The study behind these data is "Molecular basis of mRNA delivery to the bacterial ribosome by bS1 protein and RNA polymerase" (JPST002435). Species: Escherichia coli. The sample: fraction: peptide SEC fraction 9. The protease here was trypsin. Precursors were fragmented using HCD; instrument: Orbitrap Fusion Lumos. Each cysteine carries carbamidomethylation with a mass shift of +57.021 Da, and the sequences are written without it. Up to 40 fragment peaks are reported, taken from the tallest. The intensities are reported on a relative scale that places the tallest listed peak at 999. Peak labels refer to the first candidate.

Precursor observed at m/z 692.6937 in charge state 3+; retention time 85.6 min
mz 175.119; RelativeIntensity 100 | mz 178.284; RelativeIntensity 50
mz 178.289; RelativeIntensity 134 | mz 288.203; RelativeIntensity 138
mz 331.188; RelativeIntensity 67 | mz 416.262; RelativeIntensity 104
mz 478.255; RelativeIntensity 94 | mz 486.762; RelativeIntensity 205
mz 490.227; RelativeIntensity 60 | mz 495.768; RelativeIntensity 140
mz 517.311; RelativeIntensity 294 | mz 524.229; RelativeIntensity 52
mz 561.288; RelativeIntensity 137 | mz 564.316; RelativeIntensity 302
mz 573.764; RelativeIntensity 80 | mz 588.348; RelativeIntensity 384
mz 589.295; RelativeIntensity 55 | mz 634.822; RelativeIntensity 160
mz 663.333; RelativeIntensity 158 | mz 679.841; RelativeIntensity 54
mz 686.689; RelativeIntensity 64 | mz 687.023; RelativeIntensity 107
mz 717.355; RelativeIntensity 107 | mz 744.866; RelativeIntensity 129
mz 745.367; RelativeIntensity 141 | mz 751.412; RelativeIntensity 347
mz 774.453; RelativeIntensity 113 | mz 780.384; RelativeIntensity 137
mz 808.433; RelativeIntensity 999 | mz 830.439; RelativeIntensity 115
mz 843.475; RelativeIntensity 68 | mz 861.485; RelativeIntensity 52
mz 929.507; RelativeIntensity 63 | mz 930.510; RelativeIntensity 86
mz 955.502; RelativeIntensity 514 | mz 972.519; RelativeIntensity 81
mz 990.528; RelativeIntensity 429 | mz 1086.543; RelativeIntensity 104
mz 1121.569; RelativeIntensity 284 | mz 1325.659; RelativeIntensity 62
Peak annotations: y1 +R = 175.119 | y2 +L = 288.203 | y3 +Q = 416.262 | y4 +T = 517.311 | y5 +A = 588.348 | y6 +Y = 751.412 | y7 +G = 808.433 | y8 +F = 955.502 | y8^2+ = 478.255 | y9 +M = 1086.543 | b5 = 564.316 | b6^2+ +P = 331.188 | b7 +L = 774.453 | b8 +S = 861.485 | b9 +E = 990.528 | b9^2+ = 495.768 | b10 +M = 1121.569 | b10^2+ = 561.288 | b11^2+ +F = 634.822 | b12 +G = 1325.659 | b12^2+ = 663.333 | b13^2+ +Y = 744.866 | b14^2+ +A = 780.384 | b8-18 = 843.475 | b9-18 = 972.519 | b9-18^2+ = 486.762 | precursor-18^3+ = 686.689 | precursor-17^3+ = 687.023 | b13^2+ isotope = 745.367
Match: IHAE(me)VPLSEMFGYATQLR 80% / other 20%